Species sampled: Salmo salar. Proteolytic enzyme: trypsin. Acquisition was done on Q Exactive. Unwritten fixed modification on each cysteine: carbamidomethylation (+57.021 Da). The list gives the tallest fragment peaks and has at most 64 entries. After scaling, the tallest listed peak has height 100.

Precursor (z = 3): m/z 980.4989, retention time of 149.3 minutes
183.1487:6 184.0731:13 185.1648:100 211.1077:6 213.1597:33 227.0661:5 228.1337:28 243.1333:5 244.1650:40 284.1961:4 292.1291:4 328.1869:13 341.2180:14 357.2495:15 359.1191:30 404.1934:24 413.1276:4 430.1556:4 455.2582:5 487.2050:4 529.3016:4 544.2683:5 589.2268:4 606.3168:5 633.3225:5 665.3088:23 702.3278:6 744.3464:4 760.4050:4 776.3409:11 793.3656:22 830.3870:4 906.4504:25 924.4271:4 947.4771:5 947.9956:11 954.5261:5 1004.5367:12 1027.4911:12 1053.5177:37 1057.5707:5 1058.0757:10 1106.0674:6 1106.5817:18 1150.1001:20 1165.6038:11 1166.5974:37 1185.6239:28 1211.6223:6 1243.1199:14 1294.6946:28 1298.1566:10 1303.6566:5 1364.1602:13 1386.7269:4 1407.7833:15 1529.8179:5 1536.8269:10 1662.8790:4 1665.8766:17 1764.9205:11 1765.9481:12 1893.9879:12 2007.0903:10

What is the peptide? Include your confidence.
* VIDQDASGFIEVEELKLFLQNFCPK [secure]

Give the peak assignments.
{"a2": 185.1648, "b2": 213.1597, "internal-IE": 243.1333, "y2": 244.1650, "internal-SGF": 292.1291, "b3": 328.1869, "internal-DQD": 359.1191, "y3": 404.1934, "internal-DQDA": 430.1556, "internal-EVEE": 487.2050, "y5": 665.3088, "y12-NH3++": 760.4050, "y6-NH3": 776.3409, "y6": 793.3656, "y7": 906.4504, "y15++": 947.4771, "y8": 1053.5177, "y18++": 1106.0674, "y9": 1166.5974, "y10": 1294.6946, "y22-NH3++": 1298.1566, "y23++": 1364.1602, "y11": 1407.7833, "y12": 1536.8269, "y13": 1665.8766, "y14": 1764.9205, "y15": 1893.9879, "y16": 2007.0903}

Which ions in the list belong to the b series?
b2 and b3.